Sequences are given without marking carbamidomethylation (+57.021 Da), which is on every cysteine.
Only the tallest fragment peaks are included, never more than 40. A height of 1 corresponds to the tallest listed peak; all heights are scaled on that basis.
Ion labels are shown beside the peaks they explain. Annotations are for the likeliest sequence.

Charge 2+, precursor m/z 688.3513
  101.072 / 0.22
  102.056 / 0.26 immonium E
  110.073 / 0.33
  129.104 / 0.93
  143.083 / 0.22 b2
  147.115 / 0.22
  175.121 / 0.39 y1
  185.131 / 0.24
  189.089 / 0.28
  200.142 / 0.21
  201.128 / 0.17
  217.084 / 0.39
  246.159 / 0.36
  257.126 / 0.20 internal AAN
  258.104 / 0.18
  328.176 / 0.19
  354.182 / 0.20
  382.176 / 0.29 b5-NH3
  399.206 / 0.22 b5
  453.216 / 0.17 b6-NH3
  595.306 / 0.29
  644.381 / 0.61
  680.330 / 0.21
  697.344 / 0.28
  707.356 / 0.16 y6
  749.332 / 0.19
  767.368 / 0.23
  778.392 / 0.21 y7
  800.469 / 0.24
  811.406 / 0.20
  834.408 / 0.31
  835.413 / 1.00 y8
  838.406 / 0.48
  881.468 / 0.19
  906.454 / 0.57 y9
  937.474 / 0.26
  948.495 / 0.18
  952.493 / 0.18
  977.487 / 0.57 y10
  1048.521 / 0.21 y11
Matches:
#1 AAANAAAGAAENAFR, 0.99
Chemical formula: C57H90N20O20; Intensity explained: 37%; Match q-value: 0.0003; Source protein: Secretory carrier-associated membrane protein 3 (SCAMP3, O14828); Organism: Homo sapiens; Observed mass: 1374.688 Da; Peptide ends: one end was not made by the enzyme; Stretches of unproven order: A3-N4, A10-F14

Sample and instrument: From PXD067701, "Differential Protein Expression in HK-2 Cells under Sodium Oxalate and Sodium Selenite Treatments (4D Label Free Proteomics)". The sample was prepared from Homo sapiens. Sample conditions: strain: HK-2; material: cells. The peptides result from digestion with trypsin. Setup: Q Exactive, HCD.